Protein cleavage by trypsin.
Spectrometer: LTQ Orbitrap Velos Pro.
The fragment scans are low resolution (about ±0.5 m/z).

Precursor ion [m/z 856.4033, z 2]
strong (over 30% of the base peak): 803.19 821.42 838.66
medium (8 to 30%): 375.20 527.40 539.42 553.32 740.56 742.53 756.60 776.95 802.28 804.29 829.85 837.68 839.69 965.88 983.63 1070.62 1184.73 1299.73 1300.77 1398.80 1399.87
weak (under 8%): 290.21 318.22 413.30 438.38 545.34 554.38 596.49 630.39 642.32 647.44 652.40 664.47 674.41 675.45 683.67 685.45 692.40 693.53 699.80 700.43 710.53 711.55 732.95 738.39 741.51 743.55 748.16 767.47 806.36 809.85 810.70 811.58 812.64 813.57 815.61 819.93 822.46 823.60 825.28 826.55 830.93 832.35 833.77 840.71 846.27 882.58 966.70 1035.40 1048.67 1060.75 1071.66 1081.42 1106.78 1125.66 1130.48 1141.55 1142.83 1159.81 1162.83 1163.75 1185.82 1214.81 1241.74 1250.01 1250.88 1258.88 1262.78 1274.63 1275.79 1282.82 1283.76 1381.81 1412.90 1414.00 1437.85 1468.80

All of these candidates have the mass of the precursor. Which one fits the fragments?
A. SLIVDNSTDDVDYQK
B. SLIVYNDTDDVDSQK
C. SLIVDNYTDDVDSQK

Candidate A, SLIVDNSTDDVDYQK.

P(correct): 99%
Fragment matches: [(438.38, "y3"), (553.32, "y4"), (554.38, "y4+i"), (652.40, "y5"), (711.55, "b7-H2O"), (756.60, "y13^2"), (767.47, "y6"), (812.64, "b8-H2O"), (882.58, "y7"), (983.63, "y8"), (1060.75, "b10"), (1070.62, "y9"), (1071.66, "y9+i"), (1159.81, "b11"), (1184.73, "y10"), (1185.82, "y10+i"), (1299.73, "y11"), (1300.77, "y11+i"), (1381.81, "y12-NH3"), (1398.80, "y12"), (1399.87, "y12+i"), (1437.85, "b13")]